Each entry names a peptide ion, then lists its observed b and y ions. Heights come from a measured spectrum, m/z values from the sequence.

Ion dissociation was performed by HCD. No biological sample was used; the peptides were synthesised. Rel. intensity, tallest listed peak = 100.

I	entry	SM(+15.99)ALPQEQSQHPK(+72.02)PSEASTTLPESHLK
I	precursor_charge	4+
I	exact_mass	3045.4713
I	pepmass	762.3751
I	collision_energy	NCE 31
Peak|Peak m/z|I|ion
1|147.113|6|y1
2|235.075|37|b2
3|260.197|2|y2
4|306.112|100|b3
5|355.695|25|y6 2+
6|397.256|1|y3
7|412.237|5|y7 2+
8|419.196|25|b4
9|484.288|10|y4
10|513.285|3|y9 2+
11|549.931|1|b14 3+
12|556.801|2|y10 2+
13|592.320|1|y11 2+
14|613.330|5|y5
15|645.635|1|b17 3+
16|710.383|85|y6
17|748.883|7|y14 2+
18|773.350|1|b7
19|775.867|9|b13 2+
20|823.467|8|y7
21|867.909|1|b15 2+
22|876.768|33|y23 3+
23|897.468|7|y16 2+
24|914.463|1|y24 3+
25|924.515|16|y8
26|932.431|11|b16 2+
27|965.997|1|y17 2+
28|967.949|1|b17 2+
29|1025.563|2|y9
30|1073.542|1|y19 2+
31|1112.595|5|y10
32|1137.572|1|y20 2+
33|1202.093|3|y21 2+
34|1314.649|2|y23 2+
35|1399.706|1|y13
36|1496.759|5|y14
37|1550.727|1|b13

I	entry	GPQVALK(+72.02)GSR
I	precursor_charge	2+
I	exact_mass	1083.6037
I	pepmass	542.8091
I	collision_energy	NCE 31
Peak|Peak m/z|I|ion
1|155.081|37|b2
2|175.119|71|y1
3|262.151|11|y2
4|283.140|41|b3
5|319.172|46|y3
6|382.208|26|b4
7|453.246|16|b5
8|514.298|19|y9 2+
9|519.289|33|y4
10|566.330|4|b6
11|632.373|52|y5
12|703.410|100|y6
13|802.478|64|y7
14|823.467|1|b8
15|910.499|1|b9
16|930.537|21|y8

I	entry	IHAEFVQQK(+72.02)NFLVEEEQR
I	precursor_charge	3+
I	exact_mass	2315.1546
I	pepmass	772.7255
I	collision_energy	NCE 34
Peak|Peak m/z|I|ion
1|175.119|31|y1
2|226.119|3|b4 2+
3|251.150|28|b2
4|303.178|29|y2
5|322.187|16|b3
6|413.216|3|b7 2+
7|432.220|15|y3
8|451.230|17|b4
9|561.263|30|y4
10|577.304|7|b9 2+
11|598.298|34|b5
12|690.305|62|y5
13|697.367|39|b6
14|707.859|6|b11 2+
15|789.374|100|y6
16|825.425|25|b7
17|902.458|70|y7
18|953.484|26|b8
19|1049.526|38|y8
20|1153.600|8|b9
21|1163.569|50|y9
22|1267.643|7|b10
23|1363.685|13|y10

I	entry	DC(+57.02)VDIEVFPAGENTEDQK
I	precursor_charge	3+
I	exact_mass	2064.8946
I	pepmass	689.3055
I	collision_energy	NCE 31
Peak|Peak m/z|I|ion
1|147.113|41|y1
2|275.171|23|y2
3|276.065|33|b2
4|375.133|37|b3
5|390.198|34|y3
6|432.191|1|y7 2+
7|490.160|43|b4
8|519.241|16|y4
9|544.746|63|y10 2+
10|620.289|21|y5
11|732.287|100|b6
12|734.332|14|y6
13|831.355|17|b7
14|846.392|11|y15 2+
15|863.374|19|y7
16|920.396|82|y8
17|978.424|9|b8
18|991.433|68|y9
19|1088.485|93|y10
20|1235.554|4|y11

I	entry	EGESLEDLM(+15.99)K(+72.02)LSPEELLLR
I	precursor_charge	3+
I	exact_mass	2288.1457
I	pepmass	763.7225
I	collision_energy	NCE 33
Peak|Peak m/z|I|ion
1|175.119|12|y1
2|187.071|5|b2
3|288.203|5|y2
4|316.114|4|b3
5|401.287|5|y3
6|435.258|26|y7 2+
7|478.774|4|y8 2+
8|514.371|9|y4
9|516.230|2|b5
10|610.771|1|b10 2+
11|643.414|15|y5
12|645.273|4|b6
13|760.300|5|b7
14|772.456|14|y6
15|869.509|100|y7
16|873.384|5|b8
17|956.541|81|y8
18|1020.419|9|b9
19|1069.625|20|y9
20|1220.535|5|b10
21|1269.741|8|y10

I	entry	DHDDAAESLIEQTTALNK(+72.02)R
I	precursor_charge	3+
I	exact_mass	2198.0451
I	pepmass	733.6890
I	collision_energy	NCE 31
Peak|Peak m/z|I|ion
1|175.119|59|y1
2|253.093|26|b2
3|337.203|7|y5 2+
4|368.120|3|b3
5|375.235|21|y2
6|377.636|2|b7 2+
7|387.727|6|y6 2+
8|421.152|18|b8 2+
9|477.694|16|b9 2+
10|483.147|11|b4
11|489.278|63|y3
12|502.280|4|y8 2+
13|534.236|5|b10 2+
14|554.184|16|b5
15|598.757|4|b11 2+
16|602.362|86|y4
17|625.221|21|b6
18|673.399|83|y5
19|713.310|10|b13 2+
20|754.264|35|b7
21|774.447|100|y6
22|823.441|7|y14 2+
23|841.296|89|b8
24|875.495|75|y7
25|954.380|58|b9
26|1003.553|52|y8
27|1042.516|3|y18 2+
28|1067.464|27|b10
29|1132.596|36|y9
30|1196.507|14|b11
31|1245.680|7|y10
32|1324.565|5|b12

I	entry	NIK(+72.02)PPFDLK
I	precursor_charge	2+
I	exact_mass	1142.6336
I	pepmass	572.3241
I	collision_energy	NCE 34
Peak|Peak m/z|I|ion
1|147.113|16|y1
2|228.134|14|b2
3|260.197|17|y2
4|358.703|2|y6 2+
5|375.224|6|y3
6|428.250|18|b3
7|458.761|3|y7 2+
8|522.292|4|y4
9|619.345|20|y5
10|716.398|100|y6
11|916.514|25|y7

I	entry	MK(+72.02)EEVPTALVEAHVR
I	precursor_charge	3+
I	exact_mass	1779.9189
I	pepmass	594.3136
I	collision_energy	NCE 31
Peak|Peak m/z|I|ion
1|175.119|27|y1
2|206.127|3|y3 2+
3|241.645|3|y4 2+
4|274.187|9|y2
5|306.167|5|y5 2+
6|332.164|39|b2
7|345.162|2|b5 2+
8|355.701|13|y6 2+
9|393.689|2|b6 2+
10|411.246|19|y3
11|412.243|15|y7 2+
12|444.213|4|b7 2+
13|447.761|5|y8 2+
14|461.206|14|b3
15|479.731|7|b8 2+
16|482.283|37|y4
17|498.285|5|y9 2+
18|536.273|4|b9 2+
19|546.812|54|y10 2+
20|585.807|4|b10 2+
21|590.249|25|b4
22|596.346|7|y11 2+
23|611.326|100|y5
24|689.317|45|b5
25|710.394|74|y6
26|725.388|3|y13 2+
27|823.478|27|y7
28|825.446|7|y14 2+
29|887.418|5|b7
30|894.516|30|y8
31|958.455|20|b8
32|995.563|16|y9
33|1071.539|3|b9
34|1092.616|44|y10
35|1191.684|2|y11

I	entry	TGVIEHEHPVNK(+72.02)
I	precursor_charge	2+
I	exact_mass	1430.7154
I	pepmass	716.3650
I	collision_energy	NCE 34
Peak|Peak m/z|I|ion
1|110.071|100|H immonium
2|159.076|15|b2
3|219.134|33|y1
4|258.145|40|b3
5|333.177|17|y2
6|371.229|26|b4

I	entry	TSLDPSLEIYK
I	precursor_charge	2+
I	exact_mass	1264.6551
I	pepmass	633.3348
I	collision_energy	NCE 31
Peak|Peak m/z|I|ion
1|147.113|22|y1
2|189.087|68|b2
3|302.171|7|b3
4|310.176|23|y2
5|417.198|18|b4
6|423.260|15|y3
7|425.239|32|y7 2+
8|514.251|1|b5
9|552.303|6|y4
10|601.283|1|b6
11|665.387|5|y5
12|714.367|2|b7
13|752.419|14|y6
14|843.409|1|b8
15|849.472|100|y7
16|964.499|23|y8
17|1077.583|11|y9
18|1164.615|3|y10

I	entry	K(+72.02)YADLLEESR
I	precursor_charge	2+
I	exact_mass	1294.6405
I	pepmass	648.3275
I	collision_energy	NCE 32
Peak|Peak m/z|I|ion
1|175.119|86|y1
2|262.151|37|y2
3|364.187|22|b2
4|388.713|3|b6 2+
5|391.194|32|y3
6|431.219|4|y7 2+
7|435.224|19|b3
8|517.756|11|b8 2+
9|548.269|66|y9 2+
10|561.272|4|b9 2+
11|633.320|89|y5
12|746.404|28|y6
13|776.419|2|b6
14|861.431|64|y7
15|932.468|100|y8
16|1095.532|83|y9